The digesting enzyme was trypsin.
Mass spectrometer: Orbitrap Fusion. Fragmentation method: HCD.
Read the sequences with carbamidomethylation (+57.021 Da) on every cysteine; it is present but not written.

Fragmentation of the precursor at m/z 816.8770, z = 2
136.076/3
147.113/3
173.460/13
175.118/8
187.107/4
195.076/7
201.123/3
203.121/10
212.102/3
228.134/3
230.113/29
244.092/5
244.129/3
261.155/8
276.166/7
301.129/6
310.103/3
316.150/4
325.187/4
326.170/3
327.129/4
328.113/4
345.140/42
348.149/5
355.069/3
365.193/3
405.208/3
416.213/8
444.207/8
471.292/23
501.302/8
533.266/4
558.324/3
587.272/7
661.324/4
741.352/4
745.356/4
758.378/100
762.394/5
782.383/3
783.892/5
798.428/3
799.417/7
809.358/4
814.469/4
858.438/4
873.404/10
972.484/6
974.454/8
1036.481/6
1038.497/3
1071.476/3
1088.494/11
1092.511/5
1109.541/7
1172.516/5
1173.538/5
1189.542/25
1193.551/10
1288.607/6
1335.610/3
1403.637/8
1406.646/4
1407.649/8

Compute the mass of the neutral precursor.
The value is 1631.739 Da, the product of (m/z − 1.00728) and 2.

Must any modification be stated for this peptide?
Modifications to report: none.

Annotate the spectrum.
175.118	y1
276.166	y2
405.208	y3
533.266	y4
661.324	y6
758.378	y7
873.404	y8
974.454	y9
1088.494	y10
1189.542	y11
1288.607	y12
1403.637	y13
230.113	b2
345.140	b3
444.207	b4
587.272	y5-NH3
741.352	y7-NH3
1071.476	y10-NH3
1172.516	y11-NH3
212.102	b2-H2O
327.129	b3-H2O
328.113	b3-NH3
416.213	a4
201.123	int(VT)
244.092	int(QD)
316.150	int(DVT)

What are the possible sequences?
TQDVTNTDPGAQETR (99%)

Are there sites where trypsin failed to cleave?
No missed sites.

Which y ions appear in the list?
y1, y2, y3, y4, y6, y7, y8, y9, y10, y11, y12 and y13.

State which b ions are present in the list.
b2, b3 and b4.

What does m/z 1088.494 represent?
The identity of the m/z 1088.494 peak is y10: the last 10 residues (NTDPGAQETR), charge 1+.